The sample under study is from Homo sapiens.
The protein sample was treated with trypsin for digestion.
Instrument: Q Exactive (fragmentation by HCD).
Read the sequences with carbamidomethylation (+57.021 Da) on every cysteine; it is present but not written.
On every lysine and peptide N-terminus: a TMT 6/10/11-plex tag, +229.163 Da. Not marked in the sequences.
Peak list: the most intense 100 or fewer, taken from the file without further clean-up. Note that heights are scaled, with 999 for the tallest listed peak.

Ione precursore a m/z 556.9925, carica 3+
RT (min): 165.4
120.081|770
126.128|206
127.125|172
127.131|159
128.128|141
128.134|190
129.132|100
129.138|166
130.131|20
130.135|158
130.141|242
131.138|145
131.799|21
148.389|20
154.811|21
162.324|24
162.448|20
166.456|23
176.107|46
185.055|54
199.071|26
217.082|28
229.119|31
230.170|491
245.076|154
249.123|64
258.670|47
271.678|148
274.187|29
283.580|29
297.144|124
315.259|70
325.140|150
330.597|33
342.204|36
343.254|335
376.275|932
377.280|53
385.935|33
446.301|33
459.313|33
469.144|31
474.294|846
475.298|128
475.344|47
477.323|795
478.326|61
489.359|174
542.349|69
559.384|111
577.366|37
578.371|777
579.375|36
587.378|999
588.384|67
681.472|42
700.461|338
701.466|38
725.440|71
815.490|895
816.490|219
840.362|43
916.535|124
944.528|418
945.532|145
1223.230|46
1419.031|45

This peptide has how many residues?
It contains 10 residues.

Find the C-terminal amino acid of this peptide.
Lysine (K).

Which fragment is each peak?
376.275 y1 +K, 477.323 y2 +T, 578.371 y3 +T, 725.440 y4 +F, 343.254 b1 +I, 474.294 b2 +M, 587.378 b3 +L, 700.461 b4 +L, 815.490 b5 +D, 944.528 b6 +E, 459.313 y2-H2O, 315.259 a1, 446.301 a2, 559.384 a3, 916.535 a6, 217.082 int(DE-CO), 229.119 int(LD), 245.076 int(DE), 249.123 int(FT), 342.204 int(LLD), 120.081 imm F, 230.170 intact tag, 126.128 reporter, 127.125 reporter, 127.131 reporter, 128.128 reporter, 128.134 reporter, 129.132 reporter, 129.138 reporter, 130.131 reporter, 130.135 reporter, 130.141 reporter, 131.138 reporter, 377.280 y1 M+1, 475.298 b2 M+1, 478.326 y2 M+1, 579.375 y3 M+1, 588.384 b3 M+1, 701.466 b4 M+1, 816.490 b5 M+1, 945.532 b6 M+1

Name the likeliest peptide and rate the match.
IMLLDEFTTK (prob. 0.99)